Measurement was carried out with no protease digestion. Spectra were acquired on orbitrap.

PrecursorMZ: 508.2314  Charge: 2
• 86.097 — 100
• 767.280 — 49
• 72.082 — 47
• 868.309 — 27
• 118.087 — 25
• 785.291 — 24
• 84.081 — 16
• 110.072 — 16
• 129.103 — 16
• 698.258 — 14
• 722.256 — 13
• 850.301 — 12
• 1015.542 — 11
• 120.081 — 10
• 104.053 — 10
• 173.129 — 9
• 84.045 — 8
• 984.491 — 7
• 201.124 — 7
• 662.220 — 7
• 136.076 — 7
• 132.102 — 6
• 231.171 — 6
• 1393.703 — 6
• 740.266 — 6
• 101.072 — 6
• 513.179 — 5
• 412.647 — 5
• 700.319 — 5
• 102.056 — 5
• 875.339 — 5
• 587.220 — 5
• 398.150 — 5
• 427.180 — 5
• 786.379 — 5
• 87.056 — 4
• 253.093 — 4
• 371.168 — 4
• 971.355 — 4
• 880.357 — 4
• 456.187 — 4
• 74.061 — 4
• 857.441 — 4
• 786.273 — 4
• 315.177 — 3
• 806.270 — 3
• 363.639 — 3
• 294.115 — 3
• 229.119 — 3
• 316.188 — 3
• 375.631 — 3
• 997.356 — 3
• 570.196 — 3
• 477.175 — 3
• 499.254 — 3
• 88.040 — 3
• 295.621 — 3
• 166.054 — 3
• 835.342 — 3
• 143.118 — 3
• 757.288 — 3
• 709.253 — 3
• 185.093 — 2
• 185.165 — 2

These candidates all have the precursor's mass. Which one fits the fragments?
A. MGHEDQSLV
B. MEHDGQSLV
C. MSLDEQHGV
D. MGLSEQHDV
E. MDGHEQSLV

MEHDGQSLV, candidate B.

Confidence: almost certain, 99%
Peak annotations: y1 (118.087), y2 (231.171), b3 (398.150), b4 (513.179), b5 (570.196), b6 (698.258), b7 (785.291), b7-H2O (767.280), b8-H2O (880.357), int. SL-CO (173.129), int. SL (201.124), int. HD (253.093), imm V (72.082), imm E-H2O (84.045), imm L/I (86.097), imm D (88.040), imm Q (101.072), imm E (102.056), imm M (104.053), imm H (110.072)